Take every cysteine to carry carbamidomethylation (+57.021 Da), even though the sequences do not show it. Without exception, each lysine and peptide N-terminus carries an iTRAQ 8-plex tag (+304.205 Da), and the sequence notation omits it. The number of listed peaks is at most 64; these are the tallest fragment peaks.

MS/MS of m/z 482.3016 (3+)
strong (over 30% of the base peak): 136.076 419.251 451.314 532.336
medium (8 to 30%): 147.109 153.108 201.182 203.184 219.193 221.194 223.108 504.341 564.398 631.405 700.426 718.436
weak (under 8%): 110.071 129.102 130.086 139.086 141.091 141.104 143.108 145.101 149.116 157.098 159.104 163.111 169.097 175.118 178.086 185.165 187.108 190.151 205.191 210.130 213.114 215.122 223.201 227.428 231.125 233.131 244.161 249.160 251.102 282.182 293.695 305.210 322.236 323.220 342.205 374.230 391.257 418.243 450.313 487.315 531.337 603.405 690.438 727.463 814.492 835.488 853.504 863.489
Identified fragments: y1 451.314, y2 564.398, y3 727.463, y4 814.492, b1 419.251, b2 532.336, b3 631.405, b4 718.436, b4-H2O 700.426, b5-H2O 863.489, a1 391.257, a2 504.341, a3 603.405, a4 690.438, VS-H2O internal 169.097, VS internal 187.108, SY-CO internal 223.108, SY internal 251.102, imm. Y 136.076, intact tag 305.210
Shortlist:
1. NLVSYLK | 0.99
Mods: only the fixed ones; Theoretical neutral mass: 1443.8911 Da; Bond coverage: 6 of 6; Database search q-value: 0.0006; Precursor neutral mass: 1443.883 Da; Stretches of unproven order: none

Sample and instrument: The specimen is from Capra hircus. The sample: strain: Anhui white goat; material: ovary; itraq mix: prepubertal and pubertal ovaries. The proteins underwent trypsin digestion. Acquisition instrument: Q Exactive HF.